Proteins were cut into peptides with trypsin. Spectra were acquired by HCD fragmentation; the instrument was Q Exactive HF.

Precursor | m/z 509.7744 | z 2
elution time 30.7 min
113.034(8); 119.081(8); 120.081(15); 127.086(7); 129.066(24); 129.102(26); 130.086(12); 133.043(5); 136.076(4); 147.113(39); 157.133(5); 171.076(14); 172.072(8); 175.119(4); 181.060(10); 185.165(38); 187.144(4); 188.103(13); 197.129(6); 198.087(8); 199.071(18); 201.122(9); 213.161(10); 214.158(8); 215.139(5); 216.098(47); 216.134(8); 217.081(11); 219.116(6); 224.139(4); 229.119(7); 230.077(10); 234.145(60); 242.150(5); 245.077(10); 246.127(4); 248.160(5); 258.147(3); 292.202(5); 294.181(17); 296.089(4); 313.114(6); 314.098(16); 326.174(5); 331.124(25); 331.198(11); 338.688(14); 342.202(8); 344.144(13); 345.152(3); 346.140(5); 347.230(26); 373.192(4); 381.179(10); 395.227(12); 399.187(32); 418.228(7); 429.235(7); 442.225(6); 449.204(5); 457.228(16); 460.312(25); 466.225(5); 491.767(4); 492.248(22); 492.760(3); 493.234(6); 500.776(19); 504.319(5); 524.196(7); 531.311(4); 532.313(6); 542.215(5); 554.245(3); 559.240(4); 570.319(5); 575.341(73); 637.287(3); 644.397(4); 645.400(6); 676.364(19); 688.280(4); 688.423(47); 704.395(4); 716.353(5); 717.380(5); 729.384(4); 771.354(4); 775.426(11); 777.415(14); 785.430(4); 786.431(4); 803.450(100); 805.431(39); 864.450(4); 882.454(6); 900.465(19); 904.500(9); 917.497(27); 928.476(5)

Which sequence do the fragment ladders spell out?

The precursor has m/z 509.7744 and charge 2+, which gives a neutral mass of 1017.534 Da.

y series, read from the C-terminus, starting from water plus a proton (19.018):
y1 147.113: +128.095 = K
y2 234.145: +87.032 = S
y3 347.230: +113.085 = L/I
y4 460.312: +113.082 = L/I
y5 575.341: +115.029 = D
y6 688.423: +113.082 = L/I
y7 803.450: +115.027 = D
y8 917.497: +114.047 = N
Beyond the last y ion, up to the whole peptide (MH+): 101.04 = T

b series, reading in from the N-terminus, initial value a proton (1.007):
b2 216.098: +215.091 = possibly N + T, or Q + S
b3 331.124: +115.026 = D
b5 559.240: +228.116 = possibly D + L/I, or E + V

Match = TNDLDLLSK, mass (calc.) = 1017.534 Da. The ladders do not distinguish L from I.

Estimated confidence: 99%
Fragment ions: y1-18 = 129.102, y1-17 = 130.086, y1 = 147.113, a2 = 188.103, b2-18 = 198.087, b2-17 = 199.071, int. LS = 201.122, b2 = 216.098, y2-18 = 216.134, int. DL = 229.119, int. ND = 230.077, y2 = 234.145, b3-18 = 313.114, b3-17 = 314.098, b3 = 331.124, int. LDL = 342.202, int. DLD = 344.144, y3 = 347.230, int. DLLS = 429.235, int. DLDL = 457.228, y4 = 460.312, b5-17 = 542.215, b5 = 559.240, y5 = 575.341, y6 = 688.423, y7-17 = 786.431, y7 = 803.450, y8-17 = 900.465, y8 = 917.497